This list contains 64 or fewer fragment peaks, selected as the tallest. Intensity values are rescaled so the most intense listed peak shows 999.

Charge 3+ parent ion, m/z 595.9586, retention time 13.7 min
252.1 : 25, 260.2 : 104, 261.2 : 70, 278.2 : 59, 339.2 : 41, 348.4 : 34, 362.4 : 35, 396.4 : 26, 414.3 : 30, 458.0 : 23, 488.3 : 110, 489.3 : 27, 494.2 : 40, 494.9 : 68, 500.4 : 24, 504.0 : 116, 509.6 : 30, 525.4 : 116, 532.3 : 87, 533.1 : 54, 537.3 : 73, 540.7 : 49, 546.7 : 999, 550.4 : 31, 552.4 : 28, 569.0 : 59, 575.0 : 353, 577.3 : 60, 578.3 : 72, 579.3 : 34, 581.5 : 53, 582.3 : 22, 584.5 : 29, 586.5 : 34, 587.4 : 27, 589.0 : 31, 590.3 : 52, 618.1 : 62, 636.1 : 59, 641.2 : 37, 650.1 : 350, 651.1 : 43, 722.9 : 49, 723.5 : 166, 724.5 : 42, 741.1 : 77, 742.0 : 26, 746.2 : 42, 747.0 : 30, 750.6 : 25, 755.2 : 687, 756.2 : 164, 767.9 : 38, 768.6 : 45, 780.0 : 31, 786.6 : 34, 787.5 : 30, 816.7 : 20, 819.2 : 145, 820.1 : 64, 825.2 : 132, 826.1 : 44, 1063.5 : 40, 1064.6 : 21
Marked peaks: y2 = 278.2; y4 = 488.3; y9 = 1063.5; y9 2+ = 532.3; y10 2+ = 589.0; y13 2+ = 767.9; y14 2+ = 825.2; b2 = 252.1; b6 = 723.5; b10 2+ = 581.5; b11 2+ = 650.1; b13 2+ = 755.2; b14 2+ = 819.2; b14 3+ = 546.7; y2-H2O = 260.2; b9-H2O 2+ or b13 3+ = 504.0; y4 isotope = 489.3; b6 isotope = 724.5; y9 isotope = 1064.6
Peptide call: HNMKVLPGM[Oxidation]HHPIQM - firm
Modified residues: oxidation on M9
Calculated mass: 1784.8637 Da
Error: -5.4 ppm
Cleavages seen: 8 of 14
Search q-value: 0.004
Neutral mass: 1784.854 Da
Peptide ends: one end was not made by the enzyme

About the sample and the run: Biological source: Homo sapiens. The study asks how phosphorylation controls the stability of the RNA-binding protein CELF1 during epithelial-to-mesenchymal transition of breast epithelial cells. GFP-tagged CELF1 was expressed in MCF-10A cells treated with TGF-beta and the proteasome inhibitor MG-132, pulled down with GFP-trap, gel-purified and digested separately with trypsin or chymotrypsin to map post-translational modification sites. Sample conditions: strain: MCF-10A; material: cells, GFP-CELF1 immunoprecipitate gel band; genotype: overexpression of GFP-tagged wild-type CELF1; extract: chymotrypsin digest. Digestion of the proteins employed chymotrypsin. Data were collected with CID fragmentation on Orbitrap Fusion Lumos. Fragment m/z values are accurate only to about 0.5.